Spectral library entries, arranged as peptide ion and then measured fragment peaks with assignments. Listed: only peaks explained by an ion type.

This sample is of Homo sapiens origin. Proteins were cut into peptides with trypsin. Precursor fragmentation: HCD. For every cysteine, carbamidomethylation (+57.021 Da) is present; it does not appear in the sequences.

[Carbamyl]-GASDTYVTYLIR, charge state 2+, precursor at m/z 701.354
(1230.637 16.7)(y10) (1212.622 9.3)(y10-H2O) (1143.605 34.6)(y9) (1125.594 12.0)(y9-H2O) (1028.579 57.0)(y8) (927.531 79.3)(y7) (764.467 100.0)(y6) (665.399 83.6)(y5) (620.236 6.9)(b6-H2O) (564.351 27.6)(y4)
(475.179 19.6)(b5) (457.168 30.9)(b5-H2O) (401.288 16.7)(y3) (384.263 7.1)(y3-NH3) (378.202 9.2)(internal TYL) (364.187 7.9)(internal TYV) (356.122 9.3)(b4-H2O) (346.176 9.7)(internal TYV-H2O) (304.114 19.5)(internal SDT) (288.203 16.3)(y2)
(286.104 32.6)(internal SDT-H2O) (271.176 11.8)(y2-NH3) (265.119 12.6)(internal TY) (259.104 15.7)(b3) (237.124 8.9)(internal TY-CO) (217.082 13.5)(internal DT) (175.119 41.8)(y1) (172.072 39.8)(b2) (144.077 14.4)(a2) (136.076 16.8)(Y immonium)
Reliability: high

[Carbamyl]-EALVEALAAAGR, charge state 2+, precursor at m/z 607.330
(970.577 6.3)(y10) (857.485 51.1)(y9) (758.416 74.1)(y8) (656.330 3.7)(b6) (629.373 35.9)(y7) (585.291 12.5)(b5) (558.337 21.5)(y6) (456.245 16.7)(b4) (445.252 30.4)(y5) (413.240 4.4)(internal ALVE)
(374.214 18.8)(y4) (357.176 47.0)(b3) (329.182 18.6)(a3) (314.172 6.5)(internal EAL) (303.177 9.3)(y3) (244.093 100.0)(b2) (232.141 7.8)(y2) (229.119 4.0)(internal VE) (216.099 5.8)(a2) (215.114 4.0)(y2-NH3)
(213.160 2.8)(internal LV) (211.108 2.8)(internal VE-H2O) (201.124 4.0)(internal VE-CO) (201.088 5.8)(internal EA) (185.166 5.3)(internal LV-CO) (185.129 4.0)(internal AL) (175.119 9.0)(y1) (173.056 58.0)(b1) (157.134 3.7)(internal AL-CO) (145.061 8.1)(a1)
(143.082 3.9)(internal AA)
Reliability: high

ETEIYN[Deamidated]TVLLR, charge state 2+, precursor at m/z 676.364
(1121.632 6.7)(y9) (992.586 16.1)(y8) (879.500 100.0)(y7) (862.478 7.0)(y7-NH3) (861.486 6.8)(y7-H2O) (716.436 96.7)(y6) (699.411 11.4)(y6-NH3) (601.408 94.6)(y5) (500.360 15.5)(y4) (455.218 8.0)(b4-H2O)
(401.290 11.1)(y3) (384.264 5.0)(y3-NH3) (360.143 17.7)(b3) (342.132 40.1)(b3-H2O) (288.205 10.3)(y2) (271.180 3.8)(y2-NH3) (243.135 8.1)(internal EI) (231.099 9.8)(b2) (215.141 7.9)(internal EI-CO) (213.089 30.7)(b2-H2O)
(203.104 6.4)(a2) (201.125 3.2)(internal TV) (175.120 23.9)(y1) (158.094 3.0)(y1-NH3) (136.077 35.4)(Y immonium)
Reliability: high

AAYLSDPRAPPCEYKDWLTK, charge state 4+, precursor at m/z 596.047
(1038.507 6.4)(y17²⁺) (982.473 14.9)(y16²⁺+i) (981.974 9.3)(y16²⁺) (953.501 5.0)(y7) (880.944 37.7)(y14²⁺) (872.437 4.2)(y14-NH3²⁺) (790.440 5.6)(y6) (747.033 21.5)(y18³⁺) (692.679 16.1)(y17³⁺) (679.337 4.3)(internal PRAPPC)
(587.631 92.8)(y14³⁺) (547.328 8.8)(y4) (479.214 8.4)(internal YLSD) (364.187 4.5)(internal YLS) (306.145 19.1)(b3) (277.154 14.0)(internal YL) (254.161 4.1)(internal PR) (249.160 37.1)(internal YL-CO) (248.160 14.6)(y2) (235.108 5.4)(internal AY)
(207.113 10.6)(internal AY-CO) (147.113 16.0)(y1) (143.081 22.5)(b2) (136.076 100.0)(Y immonium) (130.087 8.3)(y1-NH3) (129.102 16.6)(y1-H2O) (115.087 35.4)(a2)
Reliability: high